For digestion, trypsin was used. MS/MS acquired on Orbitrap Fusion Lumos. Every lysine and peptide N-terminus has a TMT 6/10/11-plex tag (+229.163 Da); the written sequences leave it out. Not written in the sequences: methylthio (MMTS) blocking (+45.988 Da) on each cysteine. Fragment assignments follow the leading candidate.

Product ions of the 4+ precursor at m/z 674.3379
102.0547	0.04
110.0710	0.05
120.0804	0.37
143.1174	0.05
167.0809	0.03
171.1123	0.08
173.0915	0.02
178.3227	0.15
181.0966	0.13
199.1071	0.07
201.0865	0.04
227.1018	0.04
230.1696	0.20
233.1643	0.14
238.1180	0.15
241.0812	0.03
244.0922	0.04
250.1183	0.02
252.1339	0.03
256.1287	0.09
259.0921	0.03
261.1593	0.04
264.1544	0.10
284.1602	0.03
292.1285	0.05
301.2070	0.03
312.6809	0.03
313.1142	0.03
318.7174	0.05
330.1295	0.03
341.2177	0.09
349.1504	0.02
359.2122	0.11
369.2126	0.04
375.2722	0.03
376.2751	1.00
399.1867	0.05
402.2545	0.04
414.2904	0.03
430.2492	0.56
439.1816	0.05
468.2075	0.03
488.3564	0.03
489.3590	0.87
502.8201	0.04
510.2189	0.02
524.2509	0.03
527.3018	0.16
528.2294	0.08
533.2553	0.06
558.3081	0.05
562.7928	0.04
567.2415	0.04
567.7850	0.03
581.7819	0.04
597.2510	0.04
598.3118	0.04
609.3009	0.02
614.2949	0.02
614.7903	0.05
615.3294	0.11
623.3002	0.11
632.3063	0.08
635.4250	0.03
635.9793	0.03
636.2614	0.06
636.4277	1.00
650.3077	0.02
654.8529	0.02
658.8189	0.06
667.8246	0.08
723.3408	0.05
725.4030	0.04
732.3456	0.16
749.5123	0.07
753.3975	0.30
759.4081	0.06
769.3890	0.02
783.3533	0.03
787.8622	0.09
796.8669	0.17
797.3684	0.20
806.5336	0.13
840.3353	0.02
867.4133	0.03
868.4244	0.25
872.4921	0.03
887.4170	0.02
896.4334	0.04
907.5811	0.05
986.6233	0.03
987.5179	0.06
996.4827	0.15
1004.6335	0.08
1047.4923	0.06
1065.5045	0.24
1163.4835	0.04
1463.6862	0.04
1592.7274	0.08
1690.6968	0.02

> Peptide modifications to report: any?
Reportable modification: yes; phosphorylation on S8.

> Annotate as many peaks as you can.
y1 = 376.2751 | y2 = 489.3590 | y3 = 636.4277 | y3²⁺ = 318.7174 | y4 = 749.5123 | y5 = 806.5336 | y6 = 907.5811 | y7 = 1004.6335 | y7²⁺ = 502.8201 | b1 = 359.2122 | b2 = 430.2492 | b3 = 527.3018 | b5 = 753.3975 | b6 = 868.4244 | b7 = 996.4827 | b8 = 1163.4835 | b13 = 1690.6968 | y7-H2O = 986.6233 | b8-H3PO4 = 1065.5045 | b12-H3PO4 = 1463.6862 | b13-H3PO4 = 1592.7274 | a2 = 402.2545 | a5 = 725.4030 | internal-GI-CO = 143.1174 | internal-GI = 171.1123 | internal-TA = 173.0915 | internal-PT-H2O = 181.0966 | internal-PT = 199.1071 | internal-AE = 201.0865 | internal-PE = 227.1018 | internal-IF-CO = 233.1643 | internal-PTG-H2O = 238.1180 | internal-EE-H2O = 241.0812 | internal-DQ = 244.0922 | internal-PTG = 256.1287 | internal-EE = 259.0921 | internal-IF = 261.1593 | internal-AEE = 330.1295 | internal-PTGI = 369.2126 | internal-PTAE = 399.1867 | internal-PPED = 439.1816 | internal-PTAEE = 528.2294 | internal-PPEDQ = 567.2415 | Imm-E = 102.0547 | Imm-F = 120.0804 | cleaved tag = 230.1696

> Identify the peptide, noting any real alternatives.
EAPPEDQS[Phospho]PTAEEPTGIFLK, confident